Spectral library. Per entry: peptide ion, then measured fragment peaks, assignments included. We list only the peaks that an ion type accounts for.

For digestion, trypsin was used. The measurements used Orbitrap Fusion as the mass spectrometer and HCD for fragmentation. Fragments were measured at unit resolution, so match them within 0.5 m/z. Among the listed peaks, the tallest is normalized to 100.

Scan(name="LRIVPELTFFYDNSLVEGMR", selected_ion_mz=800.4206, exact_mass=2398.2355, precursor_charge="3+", msms={120.19: (59, "imm F"), 136.10: (56, "imm Y"), 175.06: (27, "y1"), 363.16: (44, "y3"), 461.97: (35, "b8^2"), 482.31: (38, "b4"), 492.18: (44, "y4"), 526.36: (22, "b9-H2O^2"), 591.24: (51, "y5"), 704.36: (34, "y6"), 708.45: (37, "b6"), 791.42: (38, "y7"), 796.37: (20, "b13-NH3^2 or b13-H2O^2"), 821.46: (38, "b7"), 904.51: (58, "b8-H2O"), 905.42: (61, "y8"), 922.53: (54, "b8"), 923.54: (21, "b8 isotope"), 1020.43: (89, "y9"), 1021.38: (29, "y9 isotope"), 1041.59: (21, "a9"), 1069.54: (70, "b9"), 1070.59: (38, "b9 isotope"), 1166.53: (26, "y10-NH3"), 1183.45: (100, "y10"), 1184.42: (44, "y10 isotope"), 1216.63: (49, "b10"), 1217.66: (25, "b10 isotope"), 1330.56: (36, "y11"), 1331.57: (25, "y11 isotope")})
Match confidence: confident

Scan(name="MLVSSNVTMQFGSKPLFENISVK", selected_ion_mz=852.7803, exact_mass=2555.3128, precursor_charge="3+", msms={129.10: (13, "y1-H2O"), 217.11: (97, "a2"), 245.10: (69, "b2"), 246.14: (16, "y2"), 333.17: (11, "y3"), 344.18: (14, "b3"), 532.21: (15, "y14^3"), 560.22: (34, "y5"), 731.37: (16, "b7"), 863.01: (11, "y15^2"), 913.64: (31, "y16^2"), 962.75: (12, "y17^2"), 1020.24: (15, "y18^2"), 1046.49: (100, "y9"), 1047.46: (34, "y9 isotope"), 1063.66: (21, "y19^2"), 1107.23: (67, "y20^2"), 1156.71: (42, "y21^2"), 1318.65: (14, "y12"), 1465.68: (10, "y13")})
Match confidence: confident

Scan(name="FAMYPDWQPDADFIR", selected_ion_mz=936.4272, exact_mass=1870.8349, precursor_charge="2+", msms={136.12: (37, "imm Y"), 159.03: (25, "imm W"), 175.23: (30, "y1"), 191.09: (16, "a2"), 201.03: (22, "b2-H2O"), 219.04: (62, "b2"), 350.04: (46, "b3"), 351.07: (13, "b3 isotope"), 435.22: (21, "y3"), 485.17: (12, "a4"), 621.28: (26, "y5"), 680.56: (16, "y11^2"), 833.38: (84, "y7"), 834.37: (49, "y7 isotope"), 961.51: (15, "y8"), 1147.51: (25, "y9"), 1262.57: (15, "y10"), 1342.63: (13, "y11-NH3"), 1359.56: (95, "y11"), 1360.53: (100, "y11 isotope")})
Match confidence: confident